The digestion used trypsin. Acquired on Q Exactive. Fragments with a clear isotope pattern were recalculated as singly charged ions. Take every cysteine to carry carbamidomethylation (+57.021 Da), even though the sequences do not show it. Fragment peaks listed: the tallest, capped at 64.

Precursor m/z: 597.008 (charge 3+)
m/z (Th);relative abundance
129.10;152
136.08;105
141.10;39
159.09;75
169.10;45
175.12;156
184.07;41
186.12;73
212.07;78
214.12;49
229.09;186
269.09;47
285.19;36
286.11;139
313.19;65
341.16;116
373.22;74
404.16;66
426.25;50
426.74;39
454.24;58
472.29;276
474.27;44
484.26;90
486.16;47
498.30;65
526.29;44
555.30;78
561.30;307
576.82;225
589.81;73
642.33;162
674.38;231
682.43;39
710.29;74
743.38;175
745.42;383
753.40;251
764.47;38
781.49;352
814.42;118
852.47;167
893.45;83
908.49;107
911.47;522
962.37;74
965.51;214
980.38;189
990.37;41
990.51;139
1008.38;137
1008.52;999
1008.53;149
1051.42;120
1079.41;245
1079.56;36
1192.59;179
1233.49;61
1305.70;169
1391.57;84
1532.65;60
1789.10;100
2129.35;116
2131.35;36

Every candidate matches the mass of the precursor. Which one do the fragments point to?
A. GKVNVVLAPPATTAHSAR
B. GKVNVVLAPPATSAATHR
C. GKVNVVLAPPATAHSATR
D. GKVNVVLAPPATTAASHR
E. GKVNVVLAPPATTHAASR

(B)
b and y ions matched: 11 for A, 13 for B, 11 for C, 11 for D and 11 for E.

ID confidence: 99%
What each peak is: 175.12 = y1 | 484.26 = y4 | 555.30 = y5 | 642.33 = y6 | 743.38 = y7 | 814.42 = y8 | 911.47 = y9 | 1008.52 = y10 | 1079.56 = y11 | 186.12 = b2 | 285.19 = b3 | 498.30 = b5 | 781.49 = b8 | 893.45 = y9-H2O | 990.51 = y10-H2O | 169.10 = b2-NH3 | 764.47 = b8-NH3